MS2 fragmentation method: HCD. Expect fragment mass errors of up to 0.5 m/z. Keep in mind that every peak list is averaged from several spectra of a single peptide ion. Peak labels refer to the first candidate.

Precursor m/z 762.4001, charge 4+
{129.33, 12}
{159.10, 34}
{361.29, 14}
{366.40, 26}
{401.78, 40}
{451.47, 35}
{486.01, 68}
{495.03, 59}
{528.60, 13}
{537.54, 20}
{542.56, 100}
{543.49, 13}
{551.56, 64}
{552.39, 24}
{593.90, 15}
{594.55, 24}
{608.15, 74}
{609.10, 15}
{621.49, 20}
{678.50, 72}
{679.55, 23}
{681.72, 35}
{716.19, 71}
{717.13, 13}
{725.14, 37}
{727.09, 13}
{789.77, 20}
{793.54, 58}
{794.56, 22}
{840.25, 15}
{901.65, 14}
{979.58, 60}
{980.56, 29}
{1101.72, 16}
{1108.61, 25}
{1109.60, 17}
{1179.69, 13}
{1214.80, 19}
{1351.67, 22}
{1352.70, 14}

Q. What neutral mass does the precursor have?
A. Result 3045.571 Da; calc: (m/z − 1.00728) × 4.

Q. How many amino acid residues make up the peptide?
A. Residues: 27.

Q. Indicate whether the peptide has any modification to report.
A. No, none to report.

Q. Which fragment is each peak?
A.
  361.29 y3 +TLK
  621.49 y5 +PY
  678.50 y6 +G
  793.54 y7 +D
  979.58 y8 +W
  1108.61 y9 +E
  1179.69 y10 +A
  594.55 b5
  366.40 b6^2 +H
  401.78 b7^2 +A
  901.65 b8 +V
  451.47 b8^2
  495.03 b9^2 +S
  1101.72 b10 +L
  551.56 b10^2
  1214.80 b11 +I
  608.15 b11^2
  681.72 b12^2 +F
  725.14 b13^2 +S
  716.19 b13-H2O^2
  789.77 b14-H2O^2
  840.25 b15-H2O^2
  159.10 immonium W
  679.55 y6 isotope
  794.56 y7 isotope
  980.56 y8 isotope
  1109.60 y9 isotope

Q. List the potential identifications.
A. IRVPQHAVSLIFSFTNGAEWDGPYTLK (prob. 99%)

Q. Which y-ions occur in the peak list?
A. y3, y5, y6, y7, y8, y9 and y10.

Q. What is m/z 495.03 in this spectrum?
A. The ion at m/z 495.03 is b9^2, corresponding to the first 9 residues (IRVPQHAVS), charge 2+.